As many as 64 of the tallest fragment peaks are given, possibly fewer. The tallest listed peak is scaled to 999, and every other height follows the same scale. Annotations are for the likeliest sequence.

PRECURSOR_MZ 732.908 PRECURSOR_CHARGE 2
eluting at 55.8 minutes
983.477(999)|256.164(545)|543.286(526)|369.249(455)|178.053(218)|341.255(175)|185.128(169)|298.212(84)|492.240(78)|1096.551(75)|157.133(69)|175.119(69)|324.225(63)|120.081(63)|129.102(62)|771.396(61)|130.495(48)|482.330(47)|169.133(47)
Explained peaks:
y1	175.119
y5	543.286
y7	771.396
y9	983.477
y9++	492.240
y10	1096.551
b2	185.128
b3	256.164
b4	369.249
b5	482.330
a2	157.133
a4	341.255
internal-ALL	298.212
internal-LLP	324.225
Sequence: IAALLPDIDPEAAR
Conf.: 0.99
Chemical formula: C65H109N17O21 | Monoisotopic mass: 1463.7984 Da | Bond coverage: 7 of 13 | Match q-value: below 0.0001 | From protein: Maltooligosyl trehalose synthase (RAM_13175, A0A9R0NV42) | Residues: 336-349 | Protein's organism: Amycolatopsis mediterranei | Neutral mass: 1463.801 Da | Order not fixed by the main ion series: I1-A2, P6-D7, I8-D9, P10-A13

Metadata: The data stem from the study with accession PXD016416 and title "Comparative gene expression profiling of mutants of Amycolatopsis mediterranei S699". The sample comes from Amycolatopsis mediterranei S699. Recorded for this sample: material: cells. For digestion, trypsin was used. Recorded on Q Exactive.